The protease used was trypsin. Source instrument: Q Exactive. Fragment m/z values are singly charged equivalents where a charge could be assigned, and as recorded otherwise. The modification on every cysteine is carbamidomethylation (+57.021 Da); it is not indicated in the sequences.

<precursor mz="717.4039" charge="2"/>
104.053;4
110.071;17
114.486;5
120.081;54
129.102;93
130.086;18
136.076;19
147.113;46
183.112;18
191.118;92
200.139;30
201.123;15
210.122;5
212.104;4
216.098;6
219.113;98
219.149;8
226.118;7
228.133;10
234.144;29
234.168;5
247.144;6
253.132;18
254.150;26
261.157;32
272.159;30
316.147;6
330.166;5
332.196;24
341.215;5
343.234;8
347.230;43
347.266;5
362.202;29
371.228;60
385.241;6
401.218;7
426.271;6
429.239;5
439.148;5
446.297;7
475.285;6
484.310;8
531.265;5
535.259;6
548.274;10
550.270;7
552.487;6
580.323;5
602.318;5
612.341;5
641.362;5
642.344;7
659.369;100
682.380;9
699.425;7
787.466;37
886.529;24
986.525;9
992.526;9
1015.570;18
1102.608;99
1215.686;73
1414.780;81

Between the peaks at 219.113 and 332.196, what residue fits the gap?
Here the gap is 113.083, a match for leucine or isoleucine (L/I) with its residue mass of 113.084.

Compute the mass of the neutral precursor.
A neutral mass of 1432.793 Da follows from (m/z − 1.00728) × 2.

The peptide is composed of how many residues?
It has 13 residues.

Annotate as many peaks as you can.
y1+ (147.113); y2+ (261.157); y3+ (362.202); y4+ (475.285); y6+ (659.369); y7+ (787.466); y8+ (886.529); y9+ (1015.570); y10+ (1102.608); y11+ (1215.686); b2+ (219.113); b3+ (332.196); b5+ (548.274); y1-H2O+ (129.102); y1-NH3+ (130.086); y6-H2O+ (641.362); y6-NH3+ (642.344); b4-H2O+ (401.218); a2+ (191.118); int(LS-H2O) (183.112); int(LS) (201.123); int(TN) (216.098); int(SEV) (316.147); int(LSE) (330.166); int(KPSI) (426.271); Imm-F (120.081)

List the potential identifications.
  AFLSEVKPSITNK 99%

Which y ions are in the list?
y1, y2, y3, y4, y6, y7, y8, y9, y10 and y11.